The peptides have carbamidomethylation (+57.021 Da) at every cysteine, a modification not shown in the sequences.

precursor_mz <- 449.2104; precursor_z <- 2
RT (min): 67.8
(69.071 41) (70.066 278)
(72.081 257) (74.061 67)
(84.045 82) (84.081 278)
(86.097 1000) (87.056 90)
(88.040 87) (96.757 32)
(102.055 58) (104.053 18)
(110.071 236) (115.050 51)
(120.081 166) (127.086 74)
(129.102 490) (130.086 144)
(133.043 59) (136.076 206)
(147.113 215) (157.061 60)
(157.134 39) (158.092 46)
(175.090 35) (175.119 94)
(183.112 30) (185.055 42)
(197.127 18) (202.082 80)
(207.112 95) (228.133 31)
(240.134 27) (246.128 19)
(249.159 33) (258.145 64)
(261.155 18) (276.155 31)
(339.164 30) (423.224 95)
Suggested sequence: SNCIFEK
Conf.: fairly high, 95%
Calculated mass: 896.4062 Da | Error: +0.0 ppm | Matched intensity: 60% | Cleavages seen: 4 of 6 | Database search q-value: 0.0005 | Protein match: Pre-mRNA-processing factor 19 (TRIADDRAFT_64168, B3S516) | Residues: 21-27 | Neutral mass: 896.406 Da | Residues the ladder does not order: S1-N2, C3-I4
Fragment ions:
(69.071 41)(n/a) (70.066 278)(n/a)
(72.081 257)(n/a) (74.061 67)(n/a)
(84.045 82)(immonium E-H2O) (84.081 278)(immonium K-NH3)
(86.097 1000)(immonium L/I) (87.056 90)(immonium N)
(88.040 87)(n/a) (96.757 32)(n/a)
(102.055 58)(immonium E) (104.053 18)(n/a)
(110.071 236)(n/a) (115.050 51)(n/a)
(120.081 166)(immonium F) (127.086 74)(n/a)
(129.102 490)(y1-H2O) (130.086 144)(y1-NH3)
(133.043 59)(immonium C(cam)) (136.076 206)(n/a)
(147.113 215)(y1) (157.061 60)(n/a)
(157.134 39)(n/a) (158.092 46)(n/a)
(175.090 35)(n/a) (175.119 94)(n/a)
(183.112 30)(n/a) (185.055 42)(b2-NH3)
(197.127 18)(n/a) (202.082 80)(b2)
(207.112 95)(n/a) (228.133 31)(n/a)
(240.134 27)(n/a) (246.128 19)(n/a)
(249.159 33)(n/a) (258.145 64)(y2-H2O)
(261.155 18)(n/a) (276.155 31)(y2)
(339.164 30)(n/a) (423.224 95)(y3)

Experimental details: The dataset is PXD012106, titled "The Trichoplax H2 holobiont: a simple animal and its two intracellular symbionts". Derived from Trichoplax sp. H2. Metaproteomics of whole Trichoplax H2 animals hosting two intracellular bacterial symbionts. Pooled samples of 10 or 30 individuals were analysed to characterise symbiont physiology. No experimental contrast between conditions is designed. Recorded for this sample: material: whole animals. The enzyme used for digestion was trypsin. The instrument was Q Exactive, and the fragmentation method was HCD.